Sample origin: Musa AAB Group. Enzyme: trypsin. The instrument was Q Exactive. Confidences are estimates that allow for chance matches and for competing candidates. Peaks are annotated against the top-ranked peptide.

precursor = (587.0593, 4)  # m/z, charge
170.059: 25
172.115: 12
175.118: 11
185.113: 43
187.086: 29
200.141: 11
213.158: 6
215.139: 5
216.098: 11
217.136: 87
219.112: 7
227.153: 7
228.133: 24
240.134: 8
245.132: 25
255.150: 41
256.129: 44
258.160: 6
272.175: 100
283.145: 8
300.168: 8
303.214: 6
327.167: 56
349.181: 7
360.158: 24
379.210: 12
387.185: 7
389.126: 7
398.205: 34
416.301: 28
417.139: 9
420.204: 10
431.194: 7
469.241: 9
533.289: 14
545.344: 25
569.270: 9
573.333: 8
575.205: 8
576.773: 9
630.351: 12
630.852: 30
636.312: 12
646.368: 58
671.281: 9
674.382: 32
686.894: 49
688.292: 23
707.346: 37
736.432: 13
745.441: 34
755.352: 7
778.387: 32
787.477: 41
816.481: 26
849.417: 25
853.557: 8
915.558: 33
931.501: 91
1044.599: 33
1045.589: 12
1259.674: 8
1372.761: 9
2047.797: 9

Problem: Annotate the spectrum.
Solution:
mz,ion
303.214,y2
416.301,y3
545.344,y4
674.382,y5
787.477,y6
915.558,y7
1044.599,y8
573.333,y9²⁺
1259.674,y10
630.351,y10²⁺
1372.761,y11
686.894,y11²⁺
736.432,y12²⁺
300.168,b2
688.292,b6
200.141,y3-NH3²⁺
272.175,a2
387.185,IGTD internal
417.139,DDW internal

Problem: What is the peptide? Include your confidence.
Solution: WIGTDDWVLNTEKLEELRK
ID confidence: 0.99
Also possible: none in contention

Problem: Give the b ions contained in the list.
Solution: b2 and b6.

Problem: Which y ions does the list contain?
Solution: y2, y3, y4, y5, y6, y7, y8, y9, y10, y11 and y12.